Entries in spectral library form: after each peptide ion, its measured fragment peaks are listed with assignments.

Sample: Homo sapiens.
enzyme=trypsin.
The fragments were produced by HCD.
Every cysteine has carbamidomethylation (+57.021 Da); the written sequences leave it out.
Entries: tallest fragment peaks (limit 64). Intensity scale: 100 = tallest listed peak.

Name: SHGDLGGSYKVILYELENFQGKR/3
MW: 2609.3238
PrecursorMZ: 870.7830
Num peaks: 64
110.072 7 Imm-H
129.103 23
136.076 10 Imm-Y
175.119 17 y1
185.165 6 int. VI-28
195.089 8 int. HG
197.104 11 a2
208.072 16
213.160 6 int. VI
225.099 100 b2
282.120 13 b3
360.237 10 y3
397.147 27 b4
482.239 8 a5
488.296 7 y4
510.233 20 b5
542.265 7 b11-18^2+
551.271 32 b11^2+
558.281 9
567.249 7 b6
592.314 6
593.818 11
607.814 18 b12^2+
635.367 11 y5
642.331 7
664.354 10 b13^2+
698.867 7 y11^2+
705.397 7
711.307 10 b8
732.383 6 y6-17
749.405 30 y6
810.401 7
818.479 6
841.774 11 y22^3+
842.098 11
853.103 16
854.093 7
856.357 12 b9-18
859.103 8
859.438 14
864.777 6 parent-18^3+
874.372 19 b9
877.443 10
878.448 38 y7
891.395 10
990.528 7
991.534 36 y8
1002.464 10 b10
1051.059 19 y18^2+
1102.556 7
1103.580 10
1107.603 15 y19^2+
1120.578 37 y9
1165.127 8
1185.126 7
1193.631 62 y21^2+
1214.623 6 b12
1260.648 7
1266.626 6 y10-17
1283.638 54 y10
1396.726 38 y11
1509.806 24 y12
1608.883 8 y13
1609.865 7
Conf.: high, 99%

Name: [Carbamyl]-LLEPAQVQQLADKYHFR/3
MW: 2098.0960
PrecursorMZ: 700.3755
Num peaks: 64
120.080 14 Imm-F
129.102 96 a1
130.086 15
136.075 13 Imm-Y
147.112 16
157.097 88 b1
157.133 19 int. LA-28
169.097 11 int. PA
175.119 42 y1
185.128 22 int. LA
199.180 23
200.103 13 int. AQ
201.086 19
215.138 15 int. LE-28
227.175 21
228.134 44 int. QV
243.133 32 int. LE
270.180 53 b2
297.155 69 int. PAQ
314.170 23
322.187 14 y2
339.238 19
357.176 53
396.223 15 int. PAQV
408.186 16
431.270 13
459.243 23 y3
507.254 15
522.294 16
560.314 14
567.630 14 y14^3+
586.814 11
622.297 14
644.330 11 y10-18^2+
645.325 12
652.344 12 int. PAQVQQ
656.371 24
673.398 15
702.871 14 y11^2+
735.355 12
744.435 30
750.402 46 y5
758.385 16 y12-17^2+
766.898 18 y12^2+
802.418 32 y13^2+
810.747 18
811.415 14
815.471 49
842.432 13 y14-17^2+
844.506 15
850.944 100 y14^2+
865.426 26 y6
906.462 13 y15-18^2+
936.463 44 y7
944.513 69
973.547 19
1043.584 39
1049.550 35 y8
1172.622 15
1177.608 35 y9
1243.657 14
1288.641 14 y10-17
1305.666 51 y10
1404.736 29 y11
Conf.: high, 99%